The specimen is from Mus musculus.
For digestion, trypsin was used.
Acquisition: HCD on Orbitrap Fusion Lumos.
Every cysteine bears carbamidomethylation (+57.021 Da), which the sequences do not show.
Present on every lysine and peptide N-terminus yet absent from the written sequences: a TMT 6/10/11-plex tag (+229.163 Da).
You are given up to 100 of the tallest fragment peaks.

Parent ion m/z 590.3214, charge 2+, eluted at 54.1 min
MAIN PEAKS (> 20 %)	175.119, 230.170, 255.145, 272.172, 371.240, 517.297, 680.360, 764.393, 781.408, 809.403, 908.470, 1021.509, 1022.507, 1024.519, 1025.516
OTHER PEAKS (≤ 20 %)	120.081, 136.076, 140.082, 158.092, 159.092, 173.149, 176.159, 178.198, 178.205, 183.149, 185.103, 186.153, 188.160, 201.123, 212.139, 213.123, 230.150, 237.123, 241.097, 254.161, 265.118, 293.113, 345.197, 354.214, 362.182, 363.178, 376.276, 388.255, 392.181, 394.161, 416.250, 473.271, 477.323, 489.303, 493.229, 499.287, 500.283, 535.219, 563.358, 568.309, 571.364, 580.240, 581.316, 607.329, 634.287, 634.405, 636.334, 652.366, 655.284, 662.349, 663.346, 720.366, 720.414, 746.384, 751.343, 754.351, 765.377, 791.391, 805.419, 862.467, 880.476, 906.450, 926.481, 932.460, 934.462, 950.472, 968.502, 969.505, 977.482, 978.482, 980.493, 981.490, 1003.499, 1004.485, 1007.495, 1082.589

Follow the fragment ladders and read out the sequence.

The precursor ion at m/z 590.3214 carries charge 2+, so its neutral mass is 1178.628 Da.

y series, C-terminal residue first, counted from water plus a proton (19.018):
y1 175.119: +156.101 = R
y2 272.172: +97.053 = P
y3 371.240: +99.068 = V
y4 500.283: +129.043 = E
y5 663.346: +163.063 = Y
y6 764.393: +101.047 = T
From the end of the y ladder to the whole peptide (MH+): 415.24 = W with the terminal +229.16

Starting from a proton (1.007), the b series reads from the N-terminus:
b1 416.250: +415.243 = W with the terminal +229.16
b2 517.297: +101.047 = T
b3 680.360: +163.063 = Y
b4 809.403: +129.043 = E
b5 908.470: +99.067 = V
Whole peptide (MH+, less water) minus the last b ion: 253.15 = a gap that fits P + R (order open)

Match = WTYEVPR, mass (calc.) = 1178.629 Da.

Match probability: 0.99
Fragment assignments: 136.076 (imm. Y), 158.092 (y1-NH3), 159.092 (imm. W), 175.119 (y1), 230.170 (whole tag), 237.123 (int(TY-CO)), 254.161 (y2-H2O), 255.145 (y2-NH3), 265.118 (int(TY)), 272.172 (y2), 293.113 (int(YE)), 354.214 (y3-NH3), 371.240 (y3), 388.255 (a1), 392.181 (int(YEV)), 394.161 (int(TYE)), 416.250 (b1), 489.303 (a2), 493.229 (int(TYEV)), 499.287 (b2-H2O), 500.283 (y4), 517.297 (b2), 581.316 (parent-H2O++), 652.366 (a3), 662.349 (b3-H2O), 663.346 (y5), 680.360 (b3), 746.384 (y6-H2O), 764.393 (y6), 781.408 (a4), 791.391 (b4-H2O), 809.403 (b4), 880.476 (a5), 908.470 (b5)